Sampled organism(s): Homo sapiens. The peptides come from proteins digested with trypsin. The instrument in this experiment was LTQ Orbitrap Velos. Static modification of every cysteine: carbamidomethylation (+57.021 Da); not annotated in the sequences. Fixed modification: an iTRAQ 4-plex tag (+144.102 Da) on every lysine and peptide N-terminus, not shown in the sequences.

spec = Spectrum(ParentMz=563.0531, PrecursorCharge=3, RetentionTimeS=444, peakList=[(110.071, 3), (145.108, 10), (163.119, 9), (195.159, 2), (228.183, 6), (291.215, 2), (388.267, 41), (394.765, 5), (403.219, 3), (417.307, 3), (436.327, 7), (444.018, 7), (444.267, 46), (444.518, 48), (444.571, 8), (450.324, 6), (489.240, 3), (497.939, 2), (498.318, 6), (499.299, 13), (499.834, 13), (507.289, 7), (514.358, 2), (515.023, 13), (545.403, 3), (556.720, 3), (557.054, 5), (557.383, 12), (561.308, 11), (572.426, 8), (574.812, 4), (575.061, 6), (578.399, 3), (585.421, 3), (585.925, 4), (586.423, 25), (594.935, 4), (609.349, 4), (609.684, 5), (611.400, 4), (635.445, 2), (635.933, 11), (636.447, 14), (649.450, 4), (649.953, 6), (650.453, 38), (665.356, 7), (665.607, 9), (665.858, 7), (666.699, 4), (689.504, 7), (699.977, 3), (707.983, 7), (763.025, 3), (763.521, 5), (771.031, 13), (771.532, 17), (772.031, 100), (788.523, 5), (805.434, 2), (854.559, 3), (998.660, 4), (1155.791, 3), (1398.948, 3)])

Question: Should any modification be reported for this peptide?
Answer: No reportable modification.

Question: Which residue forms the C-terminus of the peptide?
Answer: Lysine (K).

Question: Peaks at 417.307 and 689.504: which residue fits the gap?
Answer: Taking the difference yields 272.197, in agreement with lysine (K) with an iTRAQ 4-plex tag, residue mass 272.197.

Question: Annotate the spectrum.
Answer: y1 +K = 291.215, y2 +P = 388.267, y4 +KQ = 788.523, y4^2+ = 394.765, y6 +PL = 998.660, y6^2+ = 499.834, y7^2+ +K = 635.933, b1 +K = 417.307, b2 +K = 689.504, b4^2+ +PL = 450.324, b5^2+ +K = 586.423, b6^2+ +Q = 650.453, y3-18 = 498.318, y3-17 = 499.299, p-18^3+ = 557.054, p-17^3+ = 557.383, PLKQ internal = 611.400, whole tag = 145.108

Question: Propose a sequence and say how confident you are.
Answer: KKPLKQPK
P(correct): 90%

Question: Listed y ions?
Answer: y1, y2, y4, y6 and y7.